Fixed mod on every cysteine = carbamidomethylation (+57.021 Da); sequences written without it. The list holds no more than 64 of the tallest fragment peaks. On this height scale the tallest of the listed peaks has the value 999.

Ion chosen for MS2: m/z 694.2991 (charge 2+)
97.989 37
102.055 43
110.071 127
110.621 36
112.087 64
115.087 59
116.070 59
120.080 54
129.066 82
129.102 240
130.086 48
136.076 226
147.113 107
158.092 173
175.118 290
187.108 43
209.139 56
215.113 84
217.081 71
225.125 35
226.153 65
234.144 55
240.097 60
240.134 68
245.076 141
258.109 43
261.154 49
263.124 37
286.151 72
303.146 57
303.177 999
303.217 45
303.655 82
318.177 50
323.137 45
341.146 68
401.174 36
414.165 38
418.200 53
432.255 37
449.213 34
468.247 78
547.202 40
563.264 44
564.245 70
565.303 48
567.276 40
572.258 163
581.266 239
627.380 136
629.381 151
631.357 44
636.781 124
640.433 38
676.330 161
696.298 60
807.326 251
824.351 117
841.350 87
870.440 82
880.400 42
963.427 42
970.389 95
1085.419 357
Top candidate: DEYRQDYDAGR
P(correct): 99%
Mods: none; Chemical formula: C57H82N18O23; Monoisotopic mass: 1386.5800 Da; Intensity explained: 59%; Bond coverage: 8 of 10; Source protein: Nuclear cap-binding protein subunit 2 (NCBP2, P52298); Measured neutral mass: 1386.584 Da
Ion assignments:
y1	175.118
y3	303.177
y4	418.200
y5	581.266
y6	696.298
y7	824.351
y9^2	572.258
y10^2	636.781
b2	245.076
b4	564.245
b6	807.326
b7	970.389
b8	1085.419
y1-17	158.092
y2-17	215.113
y3-17	286.151
y4-17	401.174
y8-17	963.427
a2	217.081
internal-AG	129.066
internal-EYR	449.213
immonium E	102.055
immonium R-17	112.087
immonium Y	136.076

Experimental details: The study covers Caenorhabditis elegans and Homo sapiens. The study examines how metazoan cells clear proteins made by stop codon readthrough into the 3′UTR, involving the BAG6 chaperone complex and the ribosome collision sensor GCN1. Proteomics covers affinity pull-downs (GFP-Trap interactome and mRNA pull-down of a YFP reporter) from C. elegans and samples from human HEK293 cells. Enzyme used for proteolysis: trypsin. Fragment spectra were generated by HCD and measured on Q Exactive HF.